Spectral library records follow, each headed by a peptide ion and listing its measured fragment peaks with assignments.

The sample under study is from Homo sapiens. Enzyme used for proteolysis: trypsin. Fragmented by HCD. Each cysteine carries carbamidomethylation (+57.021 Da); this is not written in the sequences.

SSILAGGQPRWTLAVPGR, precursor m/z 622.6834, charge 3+
141.102	17	?
157.061	4	b2-H2O
159.092	5	Imm-W
172.108	4	?
175.071	5	b2
175.119	11	y1
185.128	4	int LA
187.087	7	?
199.180	9	int IL-CO
201.123	4	int SI
227.175	5	int IL
242.150	4	int LAG
270.145	56	b3-H2O
272.177	10	?
288.156	19	b3
300.171	10	?
312.166	17	y3-NH3
323.172	5	?
329.193	23	y3
341.183	7	?
428.265	5	y4
454.265	4	b5-H2O
499.299	9	y5
576.836	18	y10²⁺
612.384	6	y6
628.188	8	?
669.373	14	y12²⁺
697.886	80	y13²⁺
713.430	4	y7
733.404	100	y14²⁺
789.946	53	y15²⁺
814.253	8	?
846.486	6	y16²⁺
899.509	7	y8
943.295	21	?
1038.577	6	y9-NH3
1066.578	7	?
1135.641	7	y10-NH3
1137.624	7	?
1138.613	5	?
How sure: firm, 99%

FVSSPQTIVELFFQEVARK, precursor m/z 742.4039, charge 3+
101.072	4	Imm-Q
102.056	3	Imm-E
103.055	3	?
110.072	3	?
115.087	6	?
120.081	100	Imm-F
129.103	6	y1-H2O
136.076	4	?
175.119	4	?
187.145	2	int TI-CO
198.124	3	int PQ-CO
201.124	3	int VE-CO
215.139	3	int TI
219.150	53	a2
226.119	19	int PQ
229.118	3	int VE
247.144	13	b2
299.062	6	?
309.156	10	int PQT-H2O
316.166	3	b3-H2O
327.167	12	int PQT
334.177	2	b3
359.030	3	?
371.241	9	?
422.241	4	?
440.252	5	int PQTI
473.321	4	y4
483.218	3	?
585.339	3	y5-NH3
602.362	5	y5
730.423	5	y6
877.490	10	y7
903.002	4	y15²⁺
999.595	3	?
1024.562	11	y8
1137.643	8	y9
1266.685	11	y10
1365.755	11	y11
1478.842	4	y12
1579.890	4	y13
How sure: firm, 99%

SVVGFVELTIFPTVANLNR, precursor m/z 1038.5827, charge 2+
159.113	4	a2
187.108	7	b2
304.166	9	int VGF
325.187	11	b4-H2O
343.198	7	b4
373.188	6	?
375.240	4	?
403.234	4	int VVGF
433.209	6	int GFVE
444.261	4	?
462.272	7	a5
472.256	22	b5-H2O
490.267	10	b5
516.289	4	y4
532.277	4	?
546.292	4	?
571.325	11	b6-H2O
587.326	11	y5
589.335	6	b6
601.298	5	?
629.329	5	?
645.361	4	?
686.391	5	y6
700.366	10	b7-H2O
718.377	6	b7
728.398	6	?
813.451	4	b8-H2O
831.463	4	b8
884.496	81	y8
896.490	5	?
914.500	14	b9-H2O
1027.584	5	b10-H2O
1031.564	100	y9
1144.649	40	y10
1245.697	55	y11
1344.671	7	?
1358.781	24	y12
1469.814	4	y13-H2O
1487.823	34	y13
1586.893	16	y14
How sure: firm, 99%

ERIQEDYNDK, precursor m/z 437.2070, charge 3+
101.071	19	Imm-Q
102.055	40	a1
114.055	17	?
120.081	16	?
129.102	44	y1-H2O
130.050	21	?
130.086	21	y1-NH3
136.076	100	Imm-Y
142.050	30	?
147.113	38	y1
177.118	16	?
195.076	10	?
226.118	12	?
227.067	10	?
241.082	19	?
241.148	13	?
251.100	11	?
262.140	45	y2
268.141	63	b2-H2O
269.122	21	b2-NH3
286.151	32	b2
353.229	24	?
359.156	20	y3-NH3
376.183	47	y3
381.224	63	b3-H2O
398.251	41	int RIQ
399.240	13	b3
416.263	11	?
509.284	28	b4-H2O
527.295	25	b4
539.246	63	y4
621.301	10	?
638.328	11	b5-H2O
654.272	44	y5
714.333	30	?
718.312	16	?
732.344	18	?
736.324	11	?
765.306	12	y6-H2O
783.317	20	y6
How sure: firm, 99%

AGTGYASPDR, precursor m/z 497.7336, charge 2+
110.071	10	?
113.071	5	?
129.066	5	b2
129.102	17	?
136.076	25	Imm-Y
158.092	5	y1-NH3
159.076	9	int GT
175.119	42	y1
184.108	8	?
193.097	8	?
198.087	7	?
212.103	5	b3-H2O
217.082	7	?
225.123	10	?
230.113	9	b3
241.129	6	?
247.109	6	?
257.161	7	?
269.124	14	b4-H2O
304.129	7	int TGY-H2O
322.140	5	int TGY
333.155	8	?
361.151	5	?
370.171	17	y3-NH3
387.198	23	y3
404.192	13	?
416.298	6	?
422.202	4	?
424.698	6	y8-H2O²⁺
432.186	5	b5-H2O
453.208	11	y9-H2O²⁺
457.204	4	y4-NH3
466.715	5	?
474.230	48	y4
527.257	7	y5-H2O
545.267	100	y5
708.330	44	y6
765.352	60	y7
805.426	5	?
866.400	8	y8
How sure: firm, 99%